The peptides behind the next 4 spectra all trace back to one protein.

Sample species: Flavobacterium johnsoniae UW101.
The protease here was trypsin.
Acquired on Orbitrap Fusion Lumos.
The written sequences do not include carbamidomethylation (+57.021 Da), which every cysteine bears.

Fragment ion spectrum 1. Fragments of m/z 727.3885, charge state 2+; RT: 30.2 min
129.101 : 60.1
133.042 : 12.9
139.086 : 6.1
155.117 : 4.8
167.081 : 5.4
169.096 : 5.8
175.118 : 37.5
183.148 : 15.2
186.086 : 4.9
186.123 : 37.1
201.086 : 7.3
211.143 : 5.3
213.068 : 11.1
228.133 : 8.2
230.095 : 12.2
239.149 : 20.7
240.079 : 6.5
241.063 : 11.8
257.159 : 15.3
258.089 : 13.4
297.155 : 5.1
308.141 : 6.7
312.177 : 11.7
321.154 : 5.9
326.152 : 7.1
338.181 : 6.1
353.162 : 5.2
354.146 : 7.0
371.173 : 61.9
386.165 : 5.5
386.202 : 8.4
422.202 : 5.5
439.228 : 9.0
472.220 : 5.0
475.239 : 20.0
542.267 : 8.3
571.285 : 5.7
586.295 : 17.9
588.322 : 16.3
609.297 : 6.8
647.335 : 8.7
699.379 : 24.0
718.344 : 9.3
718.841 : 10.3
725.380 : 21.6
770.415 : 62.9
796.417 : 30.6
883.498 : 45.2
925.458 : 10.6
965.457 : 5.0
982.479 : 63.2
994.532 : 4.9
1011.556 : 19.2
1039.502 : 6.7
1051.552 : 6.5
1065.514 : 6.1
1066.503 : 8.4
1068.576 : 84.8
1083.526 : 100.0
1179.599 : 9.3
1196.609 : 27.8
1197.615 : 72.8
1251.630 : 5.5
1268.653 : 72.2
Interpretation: GKAEGQIALFTYR
Conf.: 99%
Explained peaks: 169.096 b2-NH3+, 175.118 y1+, 186.086 int. GQ, 186.123 b2+, 201.086 int. AE, 239.149 b3-H2O+, 257.159 b3+, 321.154 y2-NH3+, 338.181 y2+, 386.165 int. AEGQ, 386.202 b4+, 422.202 y3-NH3+, 439.228 y3+, 571.285 b6+, 586.295 y4+, 699.379 y5+, 770.415 y6+, 883.498 y7+, 994.532 y8-NH3+, 1011.556 y8+, 1051.552 y9-NH3+, 1068.576 y9+, 1179.599 y10-H2O+, 1197.615 y10+, 1251.630 y11-NH3+, 1268.653 y11+

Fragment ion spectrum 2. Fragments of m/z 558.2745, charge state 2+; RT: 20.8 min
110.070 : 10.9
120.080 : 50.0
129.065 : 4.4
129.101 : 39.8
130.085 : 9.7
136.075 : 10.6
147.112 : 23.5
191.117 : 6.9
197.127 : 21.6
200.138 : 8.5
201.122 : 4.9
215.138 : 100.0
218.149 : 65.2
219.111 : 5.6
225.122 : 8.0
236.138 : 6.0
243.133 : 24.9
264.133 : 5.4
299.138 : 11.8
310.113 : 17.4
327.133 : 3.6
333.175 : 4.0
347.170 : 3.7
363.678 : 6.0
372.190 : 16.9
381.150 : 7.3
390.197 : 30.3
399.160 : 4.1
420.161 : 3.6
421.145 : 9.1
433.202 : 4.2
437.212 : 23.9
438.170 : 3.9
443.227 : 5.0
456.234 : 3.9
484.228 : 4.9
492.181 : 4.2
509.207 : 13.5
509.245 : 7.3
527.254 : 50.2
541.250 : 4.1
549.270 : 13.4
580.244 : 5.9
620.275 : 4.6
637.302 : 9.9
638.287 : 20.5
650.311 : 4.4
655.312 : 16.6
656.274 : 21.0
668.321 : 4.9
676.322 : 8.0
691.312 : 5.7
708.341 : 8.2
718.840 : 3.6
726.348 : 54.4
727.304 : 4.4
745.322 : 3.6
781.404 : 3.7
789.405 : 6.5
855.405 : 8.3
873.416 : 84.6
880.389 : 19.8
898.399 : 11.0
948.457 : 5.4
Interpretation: EIFAQHGDAK
Conf.: 99%
Explained peaks: 110.070 imm. H, 120.080 imm. F, 129.101 y1-H2O+, 130.085 y1-NH3+, 147.112 y1+, 191.117 int. FA-CO, 200.138 y2-H2O+, 201.122 y2-NH3+, 215.138 a2+, 218.149 y2+, 219.111 int. FA, 225.122 b2-H2O+, 243.133 b2+, 264.133 y5++, 310.113 int. HGD, 333.175 y3+, 347.170 int. FAQ, 363.678 b6++, 372.190 b3-H2O+, 381.150 int. HGDA, 390.197 b3+, 437.212 y8++, 438.170 int. QHGD, 443.227 b4-H2O+, 484.228 int. FAQH, 509.245 y5-H2O+, 527.254 y5+, 549.270 precursor-H2O++, 637.302 y6-H2O+, 638.287 y6-NH3+, 655.312 y6+, 708.341 b6-H2O+, 726.348 b6+, 855.405 y8-H2O+, 873.416 y8+, 880.389 b8-H2O+, 898.399 b8+

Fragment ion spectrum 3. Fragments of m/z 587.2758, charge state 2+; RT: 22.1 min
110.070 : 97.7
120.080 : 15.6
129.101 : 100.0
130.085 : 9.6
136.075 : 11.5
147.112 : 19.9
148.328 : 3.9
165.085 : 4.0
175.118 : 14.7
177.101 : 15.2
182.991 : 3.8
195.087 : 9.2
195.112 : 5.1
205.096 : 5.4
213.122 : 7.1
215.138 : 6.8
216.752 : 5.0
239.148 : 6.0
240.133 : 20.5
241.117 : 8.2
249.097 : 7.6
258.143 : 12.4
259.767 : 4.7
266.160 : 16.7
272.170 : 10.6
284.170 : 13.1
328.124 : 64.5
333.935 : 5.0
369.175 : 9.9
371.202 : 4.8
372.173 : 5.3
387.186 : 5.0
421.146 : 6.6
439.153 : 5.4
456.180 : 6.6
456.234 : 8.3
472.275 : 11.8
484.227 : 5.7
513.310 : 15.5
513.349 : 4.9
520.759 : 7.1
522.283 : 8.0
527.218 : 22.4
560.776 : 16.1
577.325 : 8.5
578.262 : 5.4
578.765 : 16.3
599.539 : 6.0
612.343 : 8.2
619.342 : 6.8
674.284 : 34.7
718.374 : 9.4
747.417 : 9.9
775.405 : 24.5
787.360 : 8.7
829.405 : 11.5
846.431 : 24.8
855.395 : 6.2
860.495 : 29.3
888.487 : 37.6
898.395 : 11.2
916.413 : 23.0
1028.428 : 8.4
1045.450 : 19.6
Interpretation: KEEIFAQHGD
Conf.: 99%
Explained peaks: 110.070 imm. H, 120.080 imm. F, 195.087 int. HG, 240.133 b2-H2O+, 241.117 b2-NH3+, 258.143 b2+, 328.124 y3+, 369.175 b3-H2O+, 372.173 int. EEI, 387.186 b3+, 439.153 y4-NH3+, 456.180 y4+, 484.227 int. FAQH, 520.759 b9++, 527.218 y5+, 578.765 precursor-NH3++, 674.284 y6+, 718.374 b6+, 829.405 b7-NH3+, 846.431 b7+, 898.395 y8-H2O+, 916.413 y8+, 1028.428 y9-NH3+, 1045.450 y9+

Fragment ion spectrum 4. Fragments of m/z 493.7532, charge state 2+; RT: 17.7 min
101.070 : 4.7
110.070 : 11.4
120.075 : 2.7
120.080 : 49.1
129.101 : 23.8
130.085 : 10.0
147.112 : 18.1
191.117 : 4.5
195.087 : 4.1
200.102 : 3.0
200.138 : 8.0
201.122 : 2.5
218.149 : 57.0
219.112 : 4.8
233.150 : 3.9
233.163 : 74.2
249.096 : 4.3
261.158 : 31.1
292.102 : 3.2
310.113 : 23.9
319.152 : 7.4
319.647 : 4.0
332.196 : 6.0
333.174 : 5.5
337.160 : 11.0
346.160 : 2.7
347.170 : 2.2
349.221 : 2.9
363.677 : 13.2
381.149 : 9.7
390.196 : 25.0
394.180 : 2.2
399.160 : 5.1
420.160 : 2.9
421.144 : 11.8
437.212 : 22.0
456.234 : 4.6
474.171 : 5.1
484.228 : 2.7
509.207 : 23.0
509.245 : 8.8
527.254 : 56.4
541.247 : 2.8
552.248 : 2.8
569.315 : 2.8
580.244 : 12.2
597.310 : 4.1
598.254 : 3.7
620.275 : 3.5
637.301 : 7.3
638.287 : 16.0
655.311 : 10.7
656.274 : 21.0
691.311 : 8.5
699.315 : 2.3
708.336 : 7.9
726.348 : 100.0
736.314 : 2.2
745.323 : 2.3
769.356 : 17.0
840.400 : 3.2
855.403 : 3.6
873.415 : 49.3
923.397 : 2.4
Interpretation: IFAQHGDAK
Conf.: 99%
Explained peaks: 101.070 imm. Q, 110.070 imm. H, 120.080 imm. F, 129.101 y1-H2O+, 130.085 y1-NH3+, 147.112 y1+, 191.117 int. FA-CO, 195.087 int. HG, 200.102 int. AQ, 200.138 y2-H2O+, 201.122 y2-NH3+, 218.149 y2+, 219.112 int. FA, 233.163 a2+, 261.158 b2+, 310.113 int. HGD, 319.152 y6-H2O++, 319.647 y6-NH3++, 332.196 b3+, 333.174 y3+, 337.160 int. AQH, 347.170 int. FAQ, 363.677 y7++, 381.149 int. HGDA, 390.196 y4+, 394.180 int. AQHG, 437.212 y8++, 484.228 int. FAQH, 509.245 y5-H2O+, 527.254 y5+, 569.315 a5+, 597.310 b5+, 637.301 b6-NH3+, 638.287 y6-NH3+, 655.311 y6+, 708.336 y7-H2O+, 726.348 y7+, 769.356 b7+, 840.400 b8+, 855.403 y8-H2O+, 873.415 y8+

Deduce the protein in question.
Small ribosomal subunit protein uS15 (rpsO, A5FJZ2).

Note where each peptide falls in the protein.
KEEIFAQHGD (8-17), EIFAQHGDAK (10-19), IFAQHGDAK (11-19), GKAEGQIALFTYR (22-34).

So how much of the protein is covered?
The peptides cover 25 of the 88 residues, i.e. 28%.